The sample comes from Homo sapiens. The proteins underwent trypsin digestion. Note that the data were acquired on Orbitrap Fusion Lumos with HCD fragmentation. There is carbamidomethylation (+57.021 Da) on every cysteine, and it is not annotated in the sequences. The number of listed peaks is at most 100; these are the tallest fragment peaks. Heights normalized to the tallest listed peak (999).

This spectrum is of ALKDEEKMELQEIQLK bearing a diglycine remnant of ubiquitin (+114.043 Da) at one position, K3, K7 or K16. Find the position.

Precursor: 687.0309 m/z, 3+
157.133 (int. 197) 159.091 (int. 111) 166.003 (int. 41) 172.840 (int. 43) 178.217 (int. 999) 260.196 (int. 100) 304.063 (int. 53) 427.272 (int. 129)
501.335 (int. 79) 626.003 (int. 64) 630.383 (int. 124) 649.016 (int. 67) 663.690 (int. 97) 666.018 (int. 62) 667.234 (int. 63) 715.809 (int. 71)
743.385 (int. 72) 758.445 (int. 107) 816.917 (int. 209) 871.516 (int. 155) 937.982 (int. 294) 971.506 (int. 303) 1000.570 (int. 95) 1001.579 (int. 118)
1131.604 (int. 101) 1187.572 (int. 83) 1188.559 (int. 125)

Checked against b3+ at 427.272 and y13++ at 816.917: K3 fits, no fit for K7. Ion evidence (b3+ at 427.272, y13++ at 816.917 and y7+ at 871.516) fits K3, not K16. The modification is on K3: ALK[GG]DEEKMELQEIQLK.

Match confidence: 95%
Matched peaks:
157.133,a2+
260.196,y2+
427.272,b3+
501.335,y4+
630.383,y5+
758.445,y6+
816.917,y13++
871.516,y7+
937.982,y14++
1000.570,y8+
1001.579,y8+ isotope
1131.604,y9+
1188.559,b9+